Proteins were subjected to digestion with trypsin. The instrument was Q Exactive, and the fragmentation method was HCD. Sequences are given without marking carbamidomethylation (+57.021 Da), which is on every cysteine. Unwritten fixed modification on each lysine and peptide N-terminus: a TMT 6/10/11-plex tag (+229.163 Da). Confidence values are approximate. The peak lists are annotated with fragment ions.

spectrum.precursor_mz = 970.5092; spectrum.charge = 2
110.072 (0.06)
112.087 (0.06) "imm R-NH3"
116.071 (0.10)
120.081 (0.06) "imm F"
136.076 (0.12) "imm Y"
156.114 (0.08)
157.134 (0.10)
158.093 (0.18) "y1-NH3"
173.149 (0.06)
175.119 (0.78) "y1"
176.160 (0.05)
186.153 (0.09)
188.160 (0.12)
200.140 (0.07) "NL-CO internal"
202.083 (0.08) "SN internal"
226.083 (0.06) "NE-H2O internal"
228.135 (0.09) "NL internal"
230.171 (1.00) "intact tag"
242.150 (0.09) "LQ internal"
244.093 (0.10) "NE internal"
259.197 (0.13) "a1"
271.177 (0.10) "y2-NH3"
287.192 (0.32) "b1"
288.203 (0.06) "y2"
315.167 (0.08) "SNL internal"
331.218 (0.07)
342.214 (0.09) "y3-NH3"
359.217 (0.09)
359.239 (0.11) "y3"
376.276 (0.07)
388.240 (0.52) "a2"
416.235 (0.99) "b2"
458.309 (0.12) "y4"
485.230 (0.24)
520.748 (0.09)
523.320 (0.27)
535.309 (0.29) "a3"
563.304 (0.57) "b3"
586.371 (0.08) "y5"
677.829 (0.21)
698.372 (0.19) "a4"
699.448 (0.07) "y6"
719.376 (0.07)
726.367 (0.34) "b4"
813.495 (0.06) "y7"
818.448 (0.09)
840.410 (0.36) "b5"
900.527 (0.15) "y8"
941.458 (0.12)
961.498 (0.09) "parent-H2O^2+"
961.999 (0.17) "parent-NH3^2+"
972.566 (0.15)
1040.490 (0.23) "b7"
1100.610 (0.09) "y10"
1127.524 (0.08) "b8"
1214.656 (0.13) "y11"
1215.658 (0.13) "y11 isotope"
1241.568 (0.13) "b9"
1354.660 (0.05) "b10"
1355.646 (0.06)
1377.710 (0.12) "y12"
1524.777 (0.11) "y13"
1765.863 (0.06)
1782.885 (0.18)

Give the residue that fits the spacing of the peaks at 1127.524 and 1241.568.
The gap equals 114.044 and corresponds to asparagine (N), which has a residue mass of 114.043.

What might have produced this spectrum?
1) GEFYNEASNLQVAIR [0.99]

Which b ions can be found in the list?
b1, b2, b3, b4, b5, b7, b8, b9 and b10.

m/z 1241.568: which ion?
The peak at m/z 1241.568 is assigned to b9, which represents the first 9 residues (GEFYNEASN), charge 1+.

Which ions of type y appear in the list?
y1, y2, y3, y4, y5, y6, y7, y8, y10, y11, y12 and y13.